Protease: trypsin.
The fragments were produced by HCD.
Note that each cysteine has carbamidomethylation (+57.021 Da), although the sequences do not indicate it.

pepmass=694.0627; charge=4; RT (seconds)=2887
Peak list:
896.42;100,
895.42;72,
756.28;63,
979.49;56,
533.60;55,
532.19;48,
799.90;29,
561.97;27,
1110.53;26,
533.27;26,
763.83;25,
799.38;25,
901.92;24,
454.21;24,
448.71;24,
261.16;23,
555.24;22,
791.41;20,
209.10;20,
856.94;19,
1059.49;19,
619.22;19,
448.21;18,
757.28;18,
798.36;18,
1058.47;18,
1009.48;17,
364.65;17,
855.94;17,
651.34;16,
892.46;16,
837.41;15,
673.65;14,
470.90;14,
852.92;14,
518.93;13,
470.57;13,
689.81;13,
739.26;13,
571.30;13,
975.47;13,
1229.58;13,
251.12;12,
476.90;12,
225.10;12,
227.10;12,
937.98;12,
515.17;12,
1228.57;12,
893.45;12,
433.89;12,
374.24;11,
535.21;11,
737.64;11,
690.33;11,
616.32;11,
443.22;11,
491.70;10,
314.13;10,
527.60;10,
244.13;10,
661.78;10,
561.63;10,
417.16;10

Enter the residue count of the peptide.
Residue count: 25.

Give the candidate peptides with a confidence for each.
1. [Carbamyl]-RCGDSHPESPVGFGHMSTTGCVLNK (firm)

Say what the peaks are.
y17^2 (896.42), b6 (756.28), y9 (979.49), b4 (532.19), y10 (1110.53), b14^2 (763.83), y2 (261.16), b15^3 (555.24), y7 (791.41), b5 (619.22), y19^2 (1009.48), y8 (892.46), y16^2 (852.92), prec-NH3^4 (689.81), b6-NH3 (739.26), y11-H2O (1229.58), int(SH) (225.10), int(PE) (227.10), b4-NH3 (515.17), y3 (374.24), b9^2 (535.21), y5-NH3 (616.32), b8^2 (491.70), int(PES) (314.13), y2-NH3 (244.13), b12^2 (661.78), b3 (417.16)

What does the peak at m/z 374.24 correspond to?
Identity of m/z 374.24: y3 - the last 3 residues (LNK), charge 1+.

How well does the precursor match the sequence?
Compared with the calculated m/z (694.0614), the error amounts to +1.8 ppm.